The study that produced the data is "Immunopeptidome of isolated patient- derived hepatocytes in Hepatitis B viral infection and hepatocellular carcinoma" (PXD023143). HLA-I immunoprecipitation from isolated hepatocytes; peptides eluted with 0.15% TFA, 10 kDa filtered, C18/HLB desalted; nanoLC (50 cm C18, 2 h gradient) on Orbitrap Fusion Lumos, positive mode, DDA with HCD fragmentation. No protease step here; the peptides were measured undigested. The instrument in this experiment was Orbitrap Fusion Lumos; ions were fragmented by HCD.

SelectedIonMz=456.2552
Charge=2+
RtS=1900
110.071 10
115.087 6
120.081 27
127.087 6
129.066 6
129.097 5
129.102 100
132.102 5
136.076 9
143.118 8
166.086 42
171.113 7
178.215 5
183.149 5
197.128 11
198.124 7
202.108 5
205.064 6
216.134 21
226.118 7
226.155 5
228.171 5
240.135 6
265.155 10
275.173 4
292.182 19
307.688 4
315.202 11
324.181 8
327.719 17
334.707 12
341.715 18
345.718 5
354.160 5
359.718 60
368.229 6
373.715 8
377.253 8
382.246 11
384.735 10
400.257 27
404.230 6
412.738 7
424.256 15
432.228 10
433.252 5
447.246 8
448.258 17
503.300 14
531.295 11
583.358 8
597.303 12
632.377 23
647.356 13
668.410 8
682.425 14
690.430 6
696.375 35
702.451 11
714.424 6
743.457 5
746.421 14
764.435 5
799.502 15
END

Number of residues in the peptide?
Number of residues: 8.

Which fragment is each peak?
166.086 → y1 +F
265.155 → y2 +V
597.303 → y5 +KGM(ox)
696.375 → y6 +V
412.738 → y7(2+) +K
216.134 → b2 +SK
315.202 → b3 +V
647.356 → b6 +KGM(ox)
324.181 → b6(2+)
746.421 → b7 +V
373.715 → b7(2+)
632.377 → y6-CH4SO
198.124 → b2-H2O
583.358 → b6-CH4SO
682.425 → b7-CH4SO
424.256 → prec-CH4SO(2+)
447.246 → prec-H2O(2+)
432.228 → int(VKGM(ox))
120.081 → imm(F)

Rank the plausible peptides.
SKVKGM(ox)VF, firm, 99%